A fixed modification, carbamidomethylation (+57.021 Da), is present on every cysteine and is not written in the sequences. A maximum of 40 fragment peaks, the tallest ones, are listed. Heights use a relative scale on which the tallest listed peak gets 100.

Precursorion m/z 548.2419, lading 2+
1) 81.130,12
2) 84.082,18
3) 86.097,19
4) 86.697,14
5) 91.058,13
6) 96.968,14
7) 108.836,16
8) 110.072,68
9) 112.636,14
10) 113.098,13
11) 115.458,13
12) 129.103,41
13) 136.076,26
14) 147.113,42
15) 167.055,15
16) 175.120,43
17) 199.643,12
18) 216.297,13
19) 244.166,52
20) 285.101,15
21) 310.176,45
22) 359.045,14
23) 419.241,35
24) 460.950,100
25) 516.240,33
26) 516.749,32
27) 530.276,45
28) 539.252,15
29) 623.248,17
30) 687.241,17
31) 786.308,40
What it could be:
- HM(+15.99)SAEDVYK - 98%
Formula: C46H70N12O17S
Theoretical neutral mass: 1094.4703 Da
Precursor mass error: -0.9 ppm
Share of listed intensity explained: 40%
Backbone bonds with an ion: 4 of 8
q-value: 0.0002
Protein: Ferric uptake regulation protein (fur, Q03456)
Protein positions: 32-40
Species: Pseudomonas aeruginosa
Precursor neutral mass: 1094.469 Da
Peak annotations:
84.082 → imm. K-NH3
110.072 → imm. H
129.103 → y1-H2O
136.076 → imm. Y
147.113 → y1
285.101 → b2
310.176 → y2
516.240 → prec-CH4SO 2+
687.241 → b6
786.308 → b7

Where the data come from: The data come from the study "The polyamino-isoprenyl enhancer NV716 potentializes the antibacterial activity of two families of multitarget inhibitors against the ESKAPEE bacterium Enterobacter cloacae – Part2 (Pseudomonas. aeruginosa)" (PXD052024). The sample derives from Pseudomonas aeruginosa BWHPSA046. Experimental condition: strain: PAO1; material: total cell lysate; extract: streptavidin enrichment of desthiobiotin-clicked proteins. Digestion enzyme: trypsin. Which instrument? Q Exactive Plus. Fragment m/z values are singly charged equivalents where a charge could be assigned, and as recorded otherwise.